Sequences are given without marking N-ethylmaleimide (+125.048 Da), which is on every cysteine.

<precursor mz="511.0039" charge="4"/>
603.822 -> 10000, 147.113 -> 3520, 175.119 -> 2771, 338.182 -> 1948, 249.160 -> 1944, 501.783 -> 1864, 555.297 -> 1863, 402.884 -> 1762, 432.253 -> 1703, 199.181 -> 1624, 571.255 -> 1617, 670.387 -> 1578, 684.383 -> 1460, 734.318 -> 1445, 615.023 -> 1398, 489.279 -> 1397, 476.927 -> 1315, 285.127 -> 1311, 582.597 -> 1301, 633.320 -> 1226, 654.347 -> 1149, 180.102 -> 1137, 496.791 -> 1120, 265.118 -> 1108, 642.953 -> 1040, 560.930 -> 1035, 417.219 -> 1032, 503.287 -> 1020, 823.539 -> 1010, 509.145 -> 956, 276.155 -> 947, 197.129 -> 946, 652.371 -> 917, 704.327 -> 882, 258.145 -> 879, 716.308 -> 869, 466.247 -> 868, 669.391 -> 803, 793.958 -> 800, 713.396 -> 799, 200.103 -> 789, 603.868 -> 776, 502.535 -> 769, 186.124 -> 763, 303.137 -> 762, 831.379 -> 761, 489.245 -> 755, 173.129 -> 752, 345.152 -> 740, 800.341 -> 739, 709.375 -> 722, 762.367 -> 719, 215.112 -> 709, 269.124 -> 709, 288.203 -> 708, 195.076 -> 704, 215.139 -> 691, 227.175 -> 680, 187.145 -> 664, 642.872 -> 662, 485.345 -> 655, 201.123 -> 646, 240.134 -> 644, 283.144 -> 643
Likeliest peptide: [Acetyl]-IM[Oxidation]GPNYTPGKKEDLYEK
Probability: 0.40
Next best: something unlisted, 0.60
Ions assigned: 147.113 is y1 | 258.145 is y2-H2O | 269.124 is int. GPN | 276.155 is y2 | 285.127 is b2-H2O | 303.137 is b2 | 402.884 is y10+++ | 555.297 is y9++ | 571.255 is b5 | 603.822 is y10++ | 654.347 is y11++ | 716.308 is b6-H2O | 734.318 is b6

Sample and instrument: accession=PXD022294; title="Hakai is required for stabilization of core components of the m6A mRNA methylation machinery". The sample material stems from Drosophila melanogaster. Conditions of this sample: strain: S2R+; material: cells; genotype: control knockdown (lacZ dsRNA). Proteins were proteolysed with trypsin. Fragmentation by HCD; spectra measured on Q Exactive Plus.